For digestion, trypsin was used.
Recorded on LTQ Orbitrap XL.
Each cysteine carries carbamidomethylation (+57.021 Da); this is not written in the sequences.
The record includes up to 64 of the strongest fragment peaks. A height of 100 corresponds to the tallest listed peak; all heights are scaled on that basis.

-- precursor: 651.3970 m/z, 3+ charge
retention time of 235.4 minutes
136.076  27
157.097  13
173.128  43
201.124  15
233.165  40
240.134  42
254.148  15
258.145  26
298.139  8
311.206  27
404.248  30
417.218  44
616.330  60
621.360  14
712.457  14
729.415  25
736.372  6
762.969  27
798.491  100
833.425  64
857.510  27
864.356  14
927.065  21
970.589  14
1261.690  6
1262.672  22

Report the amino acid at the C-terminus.
Lysine [K].

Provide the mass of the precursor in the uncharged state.
Neutral mass = 3 × (m/z − 1.00728) = 1951.169 Da.

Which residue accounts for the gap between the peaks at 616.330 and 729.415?
The observed gap, 113.085, agrees with the residue mass of leucine or isoleucine (L/I), 113.084.

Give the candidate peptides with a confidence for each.
1. VGTVATVLQLLKLPDGTVK | 99%

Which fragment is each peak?
y4 404.25; y6 616.33; y7 729.42; y8 857.51; y9 970.59; y13++ 712.46; y14++ 762.97; y15++ 798.49; y18++ 927.07; b2 157.10; b3 258.15; b3-H2O 240.13; internal TV-CO 173.13; internal TV 201.12

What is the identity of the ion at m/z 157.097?
That's b2 at m/z 157.097, in other words the first 2 residues (VG), charge 1+.

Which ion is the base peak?
That's y15++ at m/z 798.491, in other words the last 15 residues (ATVLQLLKLPDGTVK), charge 2+.

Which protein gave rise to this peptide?
Lon protease (lon-II, Q88KI8), residues 67 to 85.